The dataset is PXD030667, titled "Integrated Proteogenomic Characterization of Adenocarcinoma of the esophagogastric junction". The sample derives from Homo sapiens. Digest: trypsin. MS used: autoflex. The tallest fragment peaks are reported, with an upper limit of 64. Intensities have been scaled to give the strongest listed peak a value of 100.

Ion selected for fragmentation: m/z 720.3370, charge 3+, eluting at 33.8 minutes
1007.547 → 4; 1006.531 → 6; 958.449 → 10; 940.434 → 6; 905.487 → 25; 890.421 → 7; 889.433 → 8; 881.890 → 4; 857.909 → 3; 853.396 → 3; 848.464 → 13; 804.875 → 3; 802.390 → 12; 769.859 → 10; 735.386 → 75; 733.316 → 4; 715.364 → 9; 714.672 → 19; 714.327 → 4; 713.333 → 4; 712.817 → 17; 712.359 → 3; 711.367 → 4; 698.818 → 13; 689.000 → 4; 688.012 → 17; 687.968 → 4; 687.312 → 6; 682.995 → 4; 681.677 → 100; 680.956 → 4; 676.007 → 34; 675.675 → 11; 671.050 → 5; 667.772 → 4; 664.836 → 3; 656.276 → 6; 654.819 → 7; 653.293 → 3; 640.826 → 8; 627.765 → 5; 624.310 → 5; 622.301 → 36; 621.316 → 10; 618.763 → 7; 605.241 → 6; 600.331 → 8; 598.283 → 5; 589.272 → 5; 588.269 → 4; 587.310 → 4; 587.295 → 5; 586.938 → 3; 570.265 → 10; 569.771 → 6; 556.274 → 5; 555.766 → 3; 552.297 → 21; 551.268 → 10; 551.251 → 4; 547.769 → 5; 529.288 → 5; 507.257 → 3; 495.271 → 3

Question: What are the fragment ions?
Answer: 551.268 y5, 622.301 y6, 735.386 y7, 848.464 y8, 905.487 y9, 1006.531 y10, 552.297 y11^2, 529.288 b5, 600.331 b6, 715.364 b7, 802.390 b8, 889.433 b9, 627.765 b12^2, 656.276 b13^2, 712.817 b14^2, 804.875 b16^2, 958.449 b10-98, 618.763 b12-18^2, 714.327 p-18^3, 714.672 p-17^3

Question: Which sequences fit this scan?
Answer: KVTAEADSSS(ph)PTGILATSESK
Estimated confidence: fairly high, 85%
Other contenders: KVTAEADSS(ph)SPTGILATSESK (very low, 15%)

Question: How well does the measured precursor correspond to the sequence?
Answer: The theoretical value, m/z 720.3420, yields a relative error of -7.0 ppm.

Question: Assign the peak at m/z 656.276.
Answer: That's b13^2 at m/z 656.276, in other words the first 13 residues (KVTAEADSSSPTG), charge 2+.

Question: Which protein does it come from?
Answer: Shootin-1 (SHTN1, A0MZ66), residues 485 to 505.